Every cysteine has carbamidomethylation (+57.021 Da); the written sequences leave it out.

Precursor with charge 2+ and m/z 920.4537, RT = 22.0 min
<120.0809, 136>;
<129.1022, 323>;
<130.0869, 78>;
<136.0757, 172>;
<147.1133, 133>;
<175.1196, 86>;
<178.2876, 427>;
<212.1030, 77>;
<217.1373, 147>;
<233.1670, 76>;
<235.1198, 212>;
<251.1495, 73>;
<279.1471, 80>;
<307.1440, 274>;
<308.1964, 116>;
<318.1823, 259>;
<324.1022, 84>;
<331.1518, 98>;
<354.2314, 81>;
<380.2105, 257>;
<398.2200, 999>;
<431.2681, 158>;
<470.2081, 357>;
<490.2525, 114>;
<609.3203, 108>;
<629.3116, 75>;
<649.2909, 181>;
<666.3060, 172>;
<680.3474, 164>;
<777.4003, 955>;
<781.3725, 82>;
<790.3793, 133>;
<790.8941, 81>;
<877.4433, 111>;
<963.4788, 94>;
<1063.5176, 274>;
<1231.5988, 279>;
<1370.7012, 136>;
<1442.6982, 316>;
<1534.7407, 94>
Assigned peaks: y1 +K at 147.1133, y2 +C at 307.1440, y3 +Y at 470.2081, y5 +PI at 680.3474, y6 +P at 777.4003, y7 +W at 963.4788, y10 +PGN at 1231.5988, y12 +PN at 1442.6982, y13^2 +H at 790.3793, b3 +FIH at 398.2200, b5 +PN at 609.3203, b8 +PGN at 877.4433, b9 +W at 1063.5176, b11^2 +PP at 629.3116, b12 +I at 1370.7012, y1-H2O at 129.1022, y1-NH3 at 130.0869, b3-H2O at 380.2105, a2 at 233.1670, int(PN) at 212.1030, int(HP) at 235.1198, int(IH) at 251.1495, int(PPI) at 308.1964, int(YC) at 324.1022, int(PNPGNW) at 666.3060, F immonium at 120.0809, Y immonium at 136.0757
Plausible peptides: {"FIHPNPGNWPPIYCK": 0.99}
Modified residues: only the fixed ones | Chemical formula: C88H122N22O20S | Precursor error: +0.1 ppm | Explained intensity: 77% | Taxon: Mus musculus | Observed mass: 1838.893 Da | Residues whose order the peaks leave open: F1-I2, P4-N5, P6-N8

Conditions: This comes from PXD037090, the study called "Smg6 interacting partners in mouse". The biological source of the sample is Mus musculus. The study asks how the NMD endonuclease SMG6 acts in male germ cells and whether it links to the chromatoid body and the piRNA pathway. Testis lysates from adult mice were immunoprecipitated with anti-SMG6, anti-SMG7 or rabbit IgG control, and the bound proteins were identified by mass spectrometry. Experimental condition: material: chromatoid body from testis; genotype: control (Smg6 floxed, Ngn3-Cre negative); extract: DDX4 immunoprecipitation (chromatoid body isolation). Digested with trypsin. Instrument: LTQ Orbitrap Elite; fragmentation: HCD.